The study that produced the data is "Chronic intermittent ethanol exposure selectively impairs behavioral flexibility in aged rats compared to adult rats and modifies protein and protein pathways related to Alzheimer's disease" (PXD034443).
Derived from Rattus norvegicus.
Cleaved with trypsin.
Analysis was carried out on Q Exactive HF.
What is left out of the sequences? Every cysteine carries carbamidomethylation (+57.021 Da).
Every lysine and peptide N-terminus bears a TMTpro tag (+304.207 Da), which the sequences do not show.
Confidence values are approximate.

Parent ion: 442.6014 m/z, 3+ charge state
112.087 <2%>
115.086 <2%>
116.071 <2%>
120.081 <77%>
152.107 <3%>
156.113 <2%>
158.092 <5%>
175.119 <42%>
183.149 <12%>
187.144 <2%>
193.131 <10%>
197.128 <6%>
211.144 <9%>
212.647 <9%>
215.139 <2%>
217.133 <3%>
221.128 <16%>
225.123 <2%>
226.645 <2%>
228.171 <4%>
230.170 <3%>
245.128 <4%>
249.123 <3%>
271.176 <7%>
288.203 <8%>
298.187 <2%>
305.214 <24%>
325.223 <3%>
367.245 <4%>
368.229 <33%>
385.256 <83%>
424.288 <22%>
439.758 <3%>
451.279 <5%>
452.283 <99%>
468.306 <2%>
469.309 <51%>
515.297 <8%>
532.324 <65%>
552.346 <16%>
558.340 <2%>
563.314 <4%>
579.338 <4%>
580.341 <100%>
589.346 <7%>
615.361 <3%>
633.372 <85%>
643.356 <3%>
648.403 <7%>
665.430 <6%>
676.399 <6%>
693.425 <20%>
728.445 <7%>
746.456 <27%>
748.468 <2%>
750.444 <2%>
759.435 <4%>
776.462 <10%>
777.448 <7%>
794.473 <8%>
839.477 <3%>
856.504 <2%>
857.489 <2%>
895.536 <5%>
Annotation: 175.119 -> y1 | 288.203 -> y2 | 385.256 -> y3 | 193.131 -> y3++ | 532.324 -> y4 | 633.372 -> y5 | 746.456 -> y6 | 452.283 -> b1 | 580.341 -> b2 | 693.425 -> b3 | 794.473 -> b4 | 158.092 -> y1-NH3 | 271.176 -> y2-NH3 | 367.245 -> y3-H2O | 368.229 -> y3-NH3 | 515.297 -> y4-NH3 | 615.361 -> y5-H2O | 728.445 -> y6-H2O | 856.504 -> y7-H2O | 857.489 -> y7-NH3 | 563.314 -> b2-NH3 | 676.399 -> b3-NH3 | 776.462 -> b4-H2O | 777.448 -> b4-NH3 | 424.288 -> a1 | 552.346 -> a2 | 665.430 -> a3 | 183.149 -> PL-CO internal | 187.144 -> LT-CO internal | 197.128 -> LT-H2O internal | 211.144 -> PL internal | 215.139 -> LT internal | 217.133 -> FP-CO internal | 221.128 -> TF-CO internal | 245.128 -> FP internal | 249.123 -> TF internal | 112.087 -> Imm-R-NH3 | 120.081 -> Imm-F | 305.214 -> whole tag
Potential peptides: {"FQLTFPLR": "almost certain"}
Modifications: only the fixed ones; Precursor error: -0.3 ppm; Intensity explained: 87%; Bonds covered: 7 of 7; Protein: Neuronal pentraxin-1 (Nptx1, P47971)